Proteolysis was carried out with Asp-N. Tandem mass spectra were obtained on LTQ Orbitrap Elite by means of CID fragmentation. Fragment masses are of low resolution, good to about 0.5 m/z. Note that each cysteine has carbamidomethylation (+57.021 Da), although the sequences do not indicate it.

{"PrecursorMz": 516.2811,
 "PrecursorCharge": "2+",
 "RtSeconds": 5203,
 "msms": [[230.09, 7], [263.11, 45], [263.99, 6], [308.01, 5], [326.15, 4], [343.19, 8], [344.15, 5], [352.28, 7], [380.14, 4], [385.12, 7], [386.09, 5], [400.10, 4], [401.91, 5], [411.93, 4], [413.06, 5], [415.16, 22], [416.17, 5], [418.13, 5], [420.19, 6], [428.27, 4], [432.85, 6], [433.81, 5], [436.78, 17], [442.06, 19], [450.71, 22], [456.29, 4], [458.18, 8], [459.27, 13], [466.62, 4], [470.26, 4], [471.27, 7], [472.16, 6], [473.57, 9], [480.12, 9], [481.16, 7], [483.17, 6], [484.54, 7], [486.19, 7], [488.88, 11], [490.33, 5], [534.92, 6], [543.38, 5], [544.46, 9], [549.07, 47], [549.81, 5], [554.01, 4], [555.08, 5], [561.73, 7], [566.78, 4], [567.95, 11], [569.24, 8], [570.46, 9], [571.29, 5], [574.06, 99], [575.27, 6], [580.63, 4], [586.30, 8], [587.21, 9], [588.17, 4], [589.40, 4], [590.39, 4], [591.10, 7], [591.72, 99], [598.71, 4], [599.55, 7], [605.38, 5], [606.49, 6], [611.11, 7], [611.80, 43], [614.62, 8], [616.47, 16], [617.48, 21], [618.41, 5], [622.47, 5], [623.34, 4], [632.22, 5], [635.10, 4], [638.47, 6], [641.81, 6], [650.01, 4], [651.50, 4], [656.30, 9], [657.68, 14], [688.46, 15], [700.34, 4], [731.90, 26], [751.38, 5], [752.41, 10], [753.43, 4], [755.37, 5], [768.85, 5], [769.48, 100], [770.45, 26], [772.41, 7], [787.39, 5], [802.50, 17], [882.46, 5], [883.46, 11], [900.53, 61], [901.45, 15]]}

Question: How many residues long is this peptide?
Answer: The peptide is 9 residues long.

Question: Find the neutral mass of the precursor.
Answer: The calculation (m/z − 1.00728) × 2 returns 1030.548 Da.

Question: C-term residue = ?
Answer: Leucine or isoleucine (L/I).

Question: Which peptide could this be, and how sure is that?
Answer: DNNAKLIML, 0.99

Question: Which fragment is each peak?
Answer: 263.11 [y2 +ML], 617.48 [y5 +KLI], 688.46 [y6 +A], 802.50 [y7 +N], 230.09 [b2 +DN], 415.16 [b4 +NA], 656.30 [b6 +KL], 769.48 [b7 +I], 900.53 [b8 +M], 326.15 [b3-H2O], 751.38 [b7-H2O], 752.41 [b7-NH3], 882.46 [b8-H2O], 883.46 [b8-NH3], 416.17 [b4 13C], 618.41 [y5 13C], 753.43 [b7-NH3 13C], 770.45 [b7 13C], 901.45 [b8 13C]

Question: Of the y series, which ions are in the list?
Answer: y2, y5, y6 and y7.

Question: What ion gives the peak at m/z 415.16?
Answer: m/z 415.16, ion b4, the first 4 residues (DNNA), charge 1+.

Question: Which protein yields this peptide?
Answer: Coatomer subunit beta (sec26, Q9UUF7), residues 290 to 298.

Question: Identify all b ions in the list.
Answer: b2, b4, b6, b7 and b8.